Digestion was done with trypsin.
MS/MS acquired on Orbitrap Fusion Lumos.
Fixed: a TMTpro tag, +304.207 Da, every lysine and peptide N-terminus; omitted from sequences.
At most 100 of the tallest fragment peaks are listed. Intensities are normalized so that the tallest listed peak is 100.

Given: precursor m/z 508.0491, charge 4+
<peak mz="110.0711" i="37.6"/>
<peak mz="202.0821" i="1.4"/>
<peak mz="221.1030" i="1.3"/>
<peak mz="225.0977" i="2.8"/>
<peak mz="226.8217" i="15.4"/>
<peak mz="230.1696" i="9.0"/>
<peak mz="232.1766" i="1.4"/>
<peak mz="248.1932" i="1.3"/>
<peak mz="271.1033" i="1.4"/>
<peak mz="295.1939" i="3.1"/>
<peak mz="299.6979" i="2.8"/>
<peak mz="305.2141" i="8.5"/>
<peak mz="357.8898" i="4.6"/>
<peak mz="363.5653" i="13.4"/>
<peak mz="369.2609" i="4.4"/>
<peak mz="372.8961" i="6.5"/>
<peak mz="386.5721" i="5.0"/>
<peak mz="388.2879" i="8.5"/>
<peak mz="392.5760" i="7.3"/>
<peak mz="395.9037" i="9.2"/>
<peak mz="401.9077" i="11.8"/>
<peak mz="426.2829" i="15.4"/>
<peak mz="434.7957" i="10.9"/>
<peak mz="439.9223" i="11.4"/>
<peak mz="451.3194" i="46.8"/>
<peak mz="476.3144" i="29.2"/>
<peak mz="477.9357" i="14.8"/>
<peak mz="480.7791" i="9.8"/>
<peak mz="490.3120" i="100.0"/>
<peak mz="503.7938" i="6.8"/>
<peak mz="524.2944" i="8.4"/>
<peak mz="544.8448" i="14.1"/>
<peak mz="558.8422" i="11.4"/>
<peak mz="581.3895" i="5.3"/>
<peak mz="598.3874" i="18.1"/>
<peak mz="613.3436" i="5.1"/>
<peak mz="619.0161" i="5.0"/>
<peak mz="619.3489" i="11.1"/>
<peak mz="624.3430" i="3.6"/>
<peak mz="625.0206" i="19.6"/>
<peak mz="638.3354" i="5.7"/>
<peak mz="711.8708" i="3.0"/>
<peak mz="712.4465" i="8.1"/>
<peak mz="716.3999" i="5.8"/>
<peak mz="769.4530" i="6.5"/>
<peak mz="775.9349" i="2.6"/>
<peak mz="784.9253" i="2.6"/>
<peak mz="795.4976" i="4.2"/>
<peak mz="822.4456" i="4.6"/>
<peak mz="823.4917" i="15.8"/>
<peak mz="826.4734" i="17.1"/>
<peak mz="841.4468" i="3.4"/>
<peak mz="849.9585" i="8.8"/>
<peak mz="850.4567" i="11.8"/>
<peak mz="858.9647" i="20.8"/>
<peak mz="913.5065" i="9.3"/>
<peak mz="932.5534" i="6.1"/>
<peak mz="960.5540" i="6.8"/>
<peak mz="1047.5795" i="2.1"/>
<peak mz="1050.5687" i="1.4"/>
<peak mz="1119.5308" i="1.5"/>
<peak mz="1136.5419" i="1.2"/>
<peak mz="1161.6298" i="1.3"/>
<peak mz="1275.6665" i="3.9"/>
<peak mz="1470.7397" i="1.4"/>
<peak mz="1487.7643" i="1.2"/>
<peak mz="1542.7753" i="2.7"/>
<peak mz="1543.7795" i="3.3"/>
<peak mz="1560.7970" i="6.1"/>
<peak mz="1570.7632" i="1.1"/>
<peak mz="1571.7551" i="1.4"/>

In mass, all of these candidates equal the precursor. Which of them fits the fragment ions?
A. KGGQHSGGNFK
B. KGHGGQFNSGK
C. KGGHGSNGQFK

A fits best.

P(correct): 99%
Labelled peaks: 490.3120 b_4 2+, 451.3194 y_1, 110.0711 H immonium, 598.3874 y_2, 826.4734 y_5, 426.2829 b_3 2+, 477.9357 b_9 3+, 401.9077 b_6 3+, 439.9223 b_8 3+, 558.8422 b_5 2+, 913.5065 y_6, 305.2141 cleaved tag, 503.7938 p-NH3 4+, 372.8961 b_5 3+, 769.4530 y_4, 716.3999 b_9 2+, 369.2609 b_1 2+, 225.0977 int HS, 299.6979 y_2 2+, 1050.5687 y_7, 202.0821 int SGG